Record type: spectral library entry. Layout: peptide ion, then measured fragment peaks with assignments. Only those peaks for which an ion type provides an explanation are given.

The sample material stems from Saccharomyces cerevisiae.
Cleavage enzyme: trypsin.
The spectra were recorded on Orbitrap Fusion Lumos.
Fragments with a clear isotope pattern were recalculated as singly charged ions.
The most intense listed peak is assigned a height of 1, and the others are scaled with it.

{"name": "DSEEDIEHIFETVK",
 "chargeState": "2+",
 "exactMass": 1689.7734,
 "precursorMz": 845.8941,
 "mz_values": [1690.790, 1002.527, 1230.639, 873.485, 1359.679, 623.342, 955.365, 1068.453, 1344.564, 1115.608, 576.180, 314.099, 1575.758, 1427.595, 736.426, 1488.725, 347.229, 1526.668, 246.181, 461.153, 1215.521, 1341.677, 332.110, 185.056, 374.121, 203.067],
 "intensity_values": [1.00, 0.52, 0.24, 0.24, 0.21, 0.17, 0.16, 0.13, 0.13, 0.13, 0.12, 0.12, 0.11, 0.10, 0.09, 0.08, 0.08, 0.08, 0.06, 0.06, 0.06, 0.05, 0.04, 0.04, 0.04, 0.04],
 "ann": ["p", "y8", "y10", "y7", "y11", "y5", "b8", "b9", "b11", "y9", "b5", "b3-H2O", "y13", "b12-H2O", "y6", "y12", "y3", "b13-H2O", "y2", "b4", "b10", "y11-H2O", "b3", "b2-H2O", "int. EED", "b2"]}
How sure: firm